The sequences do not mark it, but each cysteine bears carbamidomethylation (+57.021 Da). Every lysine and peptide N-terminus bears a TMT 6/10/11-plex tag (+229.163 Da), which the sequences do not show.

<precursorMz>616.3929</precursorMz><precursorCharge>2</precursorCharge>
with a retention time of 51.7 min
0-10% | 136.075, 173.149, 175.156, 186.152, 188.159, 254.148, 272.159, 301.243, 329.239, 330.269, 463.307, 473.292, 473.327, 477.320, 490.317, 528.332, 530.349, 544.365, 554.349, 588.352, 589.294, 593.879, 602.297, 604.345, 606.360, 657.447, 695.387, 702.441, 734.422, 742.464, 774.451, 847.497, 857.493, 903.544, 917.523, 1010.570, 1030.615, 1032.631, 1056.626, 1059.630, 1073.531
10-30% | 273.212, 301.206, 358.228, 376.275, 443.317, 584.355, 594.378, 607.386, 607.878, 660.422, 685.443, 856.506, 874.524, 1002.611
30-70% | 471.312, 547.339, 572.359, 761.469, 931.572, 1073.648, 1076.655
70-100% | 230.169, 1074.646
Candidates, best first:
1) AGITLGNK, probability 0.99
Theoretical neutral mass: 1230.7702 Da; Error: +0.9 ppm; Cleavages seen: 7 of 7; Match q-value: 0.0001
Peaks accounted for: y1 376.275, y2 490.317, y3 547.339, y4 660.422, y5 761.469, y7 931.572, b1 301.206, b2 358.228, b3 471.312, b4 572.359, b5 685.443, b6 742.464, b7 856.506, y2-NH3 473.292, b4-H2O 554.349, a1 273.212, a3 443.317, a4 544.365, a5 657.447, parent-H2O++ 607.386, parent-NH3++ 607.878, GIT-H2O internal 254.148, GIT internal 272.159, tag ion 230.169

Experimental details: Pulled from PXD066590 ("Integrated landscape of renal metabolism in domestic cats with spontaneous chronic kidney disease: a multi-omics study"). Species: Felis catus. Sample details: material: kidney cortex. Protein cleavage by trypsin. Measured on Orbitrap Fusion Lumos.